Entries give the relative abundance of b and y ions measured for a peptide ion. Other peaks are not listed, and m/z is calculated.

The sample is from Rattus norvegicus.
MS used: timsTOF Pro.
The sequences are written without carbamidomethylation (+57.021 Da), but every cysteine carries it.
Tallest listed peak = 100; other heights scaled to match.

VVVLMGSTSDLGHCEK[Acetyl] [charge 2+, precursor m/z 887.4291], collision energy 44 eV
298.213 <79> <b(3)>
411.297 <100> <b(4)>
478.197 <57> <y(3)>
542.337 <53> <b(5)>
599.359 <40> <b(6)>
615.255 <41> <y(4)>
672.277 <33> <y(5)>
686.391 <26> <b(7)>
785.361 <54> <y(6)>
787.438 <45> <b(8)>
900.388 <6> <y(7)>
987.420 <37> <y(8)>
989.497 <14> <b(10)>
1088.468 <28> <y(9)>
1102.581 <26> <b(11)>
1175.500 <44> <y(10)>
1232.521 <27> <y(11)>
1363.562 <19> <y(12)>
1476.646 <20> <y(13)>
1575.714 <6> <y(14)>

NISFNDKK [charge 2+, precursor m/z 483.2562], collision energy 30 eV
228.134 <4> <b(2)>
275.208 <8> <y(2)>
315.166 <7> <b(3)>
390.235 <8> <y(3)>
462.235 <2> <b(4)>
504.278 <14> <y(4)>
576.278 <4> <b(5)>
651.346 <34> <y(5)>
691.305 <1> <b(6)>
738.378 <100> <y(6)>
819.400 <1> <b(7)>
851.462 <6> <y(7)>

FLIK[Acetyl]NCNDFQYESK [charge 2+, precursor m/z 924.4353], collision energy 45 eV
363.187 <96> <y(3)>
526.251 <56> <y(4)>
544.349 <47> <b(4)>
654.309 <65> <y(5)>
658.392 <100> <b(5)>
801.378 <57> <y(6)>
916.405 <83> <y(7)>
932.466 <79> <b(7)>
1030.448 <43> <y(8)>
1190.478 <45> <y(9)>
1304.521 <100> <y(10)>
1587.711 <59> <y(12)>

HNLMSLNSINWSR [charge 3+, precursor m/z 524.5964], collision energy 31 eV
365.193 <10> <b(3)>
448.230 <52> <y(3)>
496.234 <37> <b(4)>
562.273 <100> <y(4)>
583.266 <69> <b(5)>
655.819 <88> <b(11)++>
675.357 <77> <y(5)>
696.350 <47> <b(6)>
762.389 <58> <y(6)>
810.393 <54> <b(7)>
876.432 <43> <y(7)>
897.425 <42> <b(8)>

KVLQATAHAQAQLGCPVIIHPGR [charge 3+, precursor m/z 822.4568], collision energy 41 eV
232.140 <31> <y(2)>
329.193 <25> <y(3)>
341.255 <22> <b(3)>
444.774 <25> <y(8)++>
460.769 <29> <b(9)++>
466.252 <85> <y(4)>
469.313 <25> <b(4)>
524.790 <26> <y(9)++>
524.799 <45> <b(10)++>
540.350 <24> <b(5)>
553.300 <43> <y(10)++>
560.317 <39> <b(11)++>
579.336 <76> <y(5)>
609.842 <37> <y(11)++>
624.346 <62> <b(12)++>
680.888 <42> <b(13)++>
692.420 <66> <y(6)>
709.390 <73> <y(13)++>
709.399 <36> <b(14)++>
712.435 <30> <b(7)>
773.420 <19> <y(14)++>
789.414 <100> <b(15)++>
791.489 <19> <y(7)>
808.938 <27> <y(15)++>
849.494 <40> <b(8)>
877.468 <24> <y(16)++>
887.475 <34> <b(17)++>
888.541 <94> <y(8)>
920.531 <10> <b(9)>
944.017 <24> <b(18)++>
963.510 <21> <y(18)++>
999.029 <18> <y(19)++>
1000.559 <4> <b(19)++>
1048.590 <8> <b(10)>
1063.058 <31> <y(20)++>
1069.089 <22> <b(20)++>
1105.594 <27> <y(10)>
1119.600 <40> <y(21)++>
1119.627 <27> <b(11)>
1169.134 <33> <y(22)++>
1218.678 <17> <y(11)>
1346.736 <4> <y(12)>
1360.770 <20> <b(13)>
1417.773 <20> <y(13)>
1417.791 <17> <b(14)>
1577.822 <10> <b(15)>

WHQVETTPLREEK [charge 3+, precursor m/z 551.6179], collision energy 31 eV
324.146 <32> <b(2)>
405.198 <34> <y(3)>
452.204 <30> <b(3)>
487.269 <24> <y(8)++>
551.273 <22> <b(4)>
551.791 <100> <y(9)++>
561.299 <50> <y(4)>
601.325 <41> <y(10)++>
665.354 <38> <y(11)++>
680.315 <20> <b(5)>
689.349 <67> <b(11)++>
733.884 <36> <y(12)++>
771.436 <22> <y(6)>
781.363 <41> <b(6)>
872.484 <21> <y(7)>
973.531 <25> <y(8)>
1102.574 <16> <y(9)>
1201.642 <20> <y(10)>

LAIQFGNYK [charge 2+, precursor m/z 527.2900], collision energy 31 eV
298.213 <47> <b(3)>
310.176 <57> <y(2)>
424.219 <34> <y(3)>
426.271 <28> <b(4)>
481.241 <52> <y(4)>
628.309 <87> <y(5)>
756.367 <100> <y(6)>
869.452 <50> <y(7)>
907.467 <25> <b(8)>
940.489 <92> <y(8)>

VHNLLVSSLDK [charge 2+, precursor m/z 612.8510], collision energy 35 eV
237.135 <75> <b(2)>
351.178 <50> <b(3)>
375.224 <42> <y(3)>
462.256 <39> <y(4)>
464.262 <91> <b(4)>
549.288 <76> <y(5)>
577.346 <69> <b(5)>
648.356 <71> <y(6)>
676.414 <38> <b(6)>
761.440 <100> <y(7)>
763.446 <32> <b(7)>
850.478 <66> <b(8)>
874.524 <53> <y(8)>
963.562 <25> <b(9)>
988.567 <97> <y(9)>
1078.589 <49> <b(10)>
1125.626 <36> <y(10)>

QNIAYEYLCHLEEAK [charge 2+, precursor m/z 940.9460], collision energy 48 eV
218.150 <99> <y(2)>
243.109 <18> <b(2)>
347.193 <73> <y(3)>
356.193 <36> <b(3)>
427.230 <70> <b(4)>
476.235 <64> <y(4)>
589.319 <88> <y(5)>
590.293 <29> <b(5)>
726.378 <45> <y(6)>
882.399 <82> <b(7)>
886.409 <97> <y(7)>
999.493 <63> <y(8)>
1162.556 <55> <y(9)>
1291.599 <100> <y(10)>
1292.573 <75> <b(10)>
1454.662 <48> <y(11)>
1525.699 <56> <y(12)>

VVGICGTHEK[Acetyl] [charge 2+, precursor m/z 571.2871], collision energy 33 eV
256.166 <31> <b(3)>
318.166 <44> <y(2)>
369.250 <9> <b(4)>
455.225 <34> <y(3)>
556.273 <22> <y(4)>
613.294 <41> <y(5)>
773.325 <100> <y(6)>
824.408 <26> <b(8)>
886.409 <25> <y(7)>
943.430 <89> <y(8)>
1042.499 <26> <y(9)>

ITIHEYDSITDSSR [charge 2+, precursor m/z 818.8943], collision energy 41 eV
349.183 <100> <y(3)>
465.282 <51> <b(4)>
565.258 <74> <y(5)>
594.325 <76> <b(5)>
678.342 <84> <y(6)>
757.388 <61> <b(6)>
765.374 <94> <y(7)>
880.401 <91> <y(8)>
959.447 <56> <b(8)>
1043.464 <49> <y(9)>
1172.507 <75> <y(10)>
1288.606 <58> <b(11)>
1309.566 <66> <y(11)>

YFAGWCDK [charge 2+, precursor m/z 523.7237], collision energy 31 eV
311.139 <33> <b(2)>
382.176 <24> <b(3)>
422.170 <31> <y(3)>
608.250 <13> <y(4)>
665.271 <100> <y(5)>
736.308 <99> <y(6)>
883.377 <27> <y(7)>

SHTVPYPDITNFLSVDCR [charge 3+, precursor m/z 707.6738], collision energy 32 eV
335.150 <75> <y(2)>
425.214 <96> <b(4)>
448.718 <75> <y(7)++>
449.209 <49> <b(8)++>
450.177 <59> <y(3)>
505.751 <57> <b(9)++>
549.245 <75> <y(4)>
556.275 <100> <b(10)++>
612.806 <80> <y(10)++>
613.296 <73> <b(11)++>
636.277 <54> <y(5)>
685.330 <50> <b(6)>
743.372 <53> <b(13)++>
749.361 <38> <y(6)>
848.904 <72> <y(14)++>
896.429 <54> <y(7)>
897.410 <10> <b(8)>
898.438 <51> <y(15)++>
1010.472 <40> <y(8)>
1010.494 <81> <b(9)>
1111.520 <52> <y(9)>
1111.542 <71> <b(10)>
1225.585 <17> <b(11)>
1372.653 <41> <b(12)>
1436.684 <30> <y(12)>

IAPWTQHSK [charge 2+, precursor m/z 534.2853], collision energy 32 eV
234.145 <70> <y(2)>
371.204 <84> <y(3)>
499.262 <100> <y(4)>
600.310 <83> <y(5)>
786.389 <82> <y(6)>
883.442 <84> <y(7)>
954.479 <49> <y(8)>